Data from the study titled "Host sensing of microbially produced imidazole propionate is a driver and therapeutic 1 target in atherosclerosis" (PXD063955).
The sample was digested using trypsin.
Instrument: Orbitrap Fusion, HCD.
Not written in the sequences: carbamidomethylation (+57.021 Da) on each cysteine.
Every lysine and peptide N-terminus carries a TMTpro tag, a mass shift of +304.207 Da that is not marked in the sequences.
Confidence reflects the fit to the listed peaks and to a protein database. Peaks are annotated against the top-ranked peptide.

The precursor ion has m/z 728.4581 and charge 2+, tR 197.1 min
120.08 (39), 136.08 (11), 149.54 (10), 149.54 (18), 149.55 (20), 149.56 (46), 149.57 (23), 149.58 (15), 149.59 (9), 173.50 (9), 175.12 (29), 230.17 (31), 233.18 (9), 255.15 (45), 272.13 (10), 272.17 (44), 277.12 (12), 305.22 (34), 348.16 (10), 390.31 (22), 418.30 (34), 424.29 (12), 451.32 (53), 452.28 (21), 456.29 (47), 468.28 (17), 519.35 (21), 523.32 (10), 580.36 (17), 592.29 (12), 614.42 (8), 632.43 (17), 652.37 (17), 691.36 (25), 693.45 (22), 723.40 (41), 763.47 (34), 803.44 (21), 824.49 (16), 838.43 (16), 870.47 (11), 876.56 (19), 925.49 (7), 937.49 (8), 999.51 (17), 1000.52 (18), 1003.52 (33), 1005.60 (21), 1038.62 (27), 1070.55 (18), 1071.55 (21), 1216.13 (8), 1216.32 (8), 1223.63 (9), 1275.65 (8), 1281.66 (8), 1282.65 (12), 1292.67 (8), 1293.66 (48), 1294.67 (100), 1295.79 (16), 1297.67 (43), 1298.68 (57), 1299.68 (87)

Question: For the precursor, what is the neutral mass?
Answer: Take the m/z, subtract 1.00728, multiply what remains by 2, and you get 1454.902 Da.

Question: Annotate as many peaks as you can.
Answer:
whole tag: 305.22
a1: 390.31
b1: 418.30
y1: 451.32
b2: 519.35
y2: 580.36
b3-H2O: 614.42
b3: 632.43
y3: 693.45
b4: 763.47
y4: 824.49
b5: 876.56
b6: 1005.60
y6: 1038.62

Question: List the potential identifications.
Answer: LTIMLEK, high

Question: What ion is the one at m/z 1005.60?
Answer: m/z 1005.60: b6, the first 6 residues (LTIMLE), charge 1+.

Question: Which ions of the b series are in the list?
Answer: b1, b2, b3, b4, b5 and b6.